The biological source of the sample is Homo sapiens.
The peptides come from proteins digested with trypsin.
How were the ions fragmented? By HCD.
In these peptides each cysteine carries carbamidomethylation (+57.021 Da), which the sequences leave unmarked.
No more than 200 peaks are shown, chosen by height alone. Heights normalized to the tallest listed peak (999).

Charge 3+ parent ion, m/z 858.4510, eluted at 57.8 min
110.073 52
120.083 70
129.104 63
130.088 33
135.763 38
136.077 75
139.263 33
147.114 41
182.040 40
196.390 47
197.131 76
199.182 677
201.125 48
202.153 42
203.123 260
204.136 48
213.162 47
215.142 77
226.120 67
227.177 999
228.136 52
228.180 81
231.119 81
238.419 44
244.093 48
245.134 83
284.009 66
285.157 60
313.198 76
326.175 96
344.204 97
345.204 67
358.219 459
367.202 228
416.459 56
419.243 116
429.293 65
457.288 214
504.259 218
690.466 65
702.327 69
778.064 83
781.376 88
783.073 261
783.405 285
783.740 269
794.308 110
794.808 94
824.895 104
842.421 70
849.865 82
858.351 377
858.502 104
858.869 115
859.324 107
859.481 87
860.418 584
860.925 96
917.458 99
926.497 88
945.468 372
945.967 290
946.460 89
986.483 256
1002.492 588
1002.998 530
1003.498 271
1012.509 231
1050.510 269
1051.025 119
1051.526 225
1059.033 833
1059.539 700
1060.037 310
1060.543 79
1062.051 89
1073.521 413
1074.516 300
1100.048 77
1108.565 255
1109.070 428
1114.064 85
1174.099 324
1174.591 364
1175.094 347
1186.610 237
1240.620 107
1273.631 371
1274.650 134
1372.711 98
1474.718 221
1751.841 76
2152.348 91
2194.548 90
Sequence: ILMVLNGLASSAYN(deam)ISHNAVHYGK - very high
Precursor mass error: +7.9 ppm; Share of listed intensity explained: 65%; Cleavages seen: 15 of 23; Source protein: Carbohydrate sulfotransferase 9 (CHST9, Q7L1S5); Location: 230-253; Taxon: Homo sapiens; Neutral mass: 2572.331 Da; Order not fixed by the main ion series: G7-L8, A12-Y13, N14-I15, S16-V20
Peak identities:
  147.11 y1
  204.14 y2
  367.20 y3
  504.26 y4
  1012.51 y9
  1240.62 y11
  1474.72 y13
  781.38 y14^2+
  824.90 y15^2+
  860.42 y16^2+
  945.47 y18^2+
  1002.49 y19^2+
  1059.03 y20^2+
  1108.57 y21^2+
  1174.10 y22^2+
  227.18 b2
  358.22 b3
  457.29 b4
  129.10 y1-H2O
  130.09 y1-NH3
  1050.51 y20-NH3^2+
  1100.05 y21-NH3^2+
  199.18 a2
  429.29 a4
  201.13 int. IS
  203.12 int. MV-CO
  213.16 int. VL
  228.14 int. LN
  231.12 int. MV
  245.13 int. LM
  285.16 int. LNG
  344.20 int. LMV
  110.07 immonium H
  136.08 immonium Y
  228.18 b2 13C
  860.93 y16^2+ 13C
  945.97 y18^2+ 13C
  1003.00 y19^2+ 13C
  1003.50 y19^2+ 13C2
  1059.54 y20^2+ 13C
  1060.04 y20^2+ 13C2
  1060.54 y20^2+ 13C3
  1109.07 y21^2+ 13C
  1174.59 y22^2+ 13C
  1175.09 y22^2+ 13C2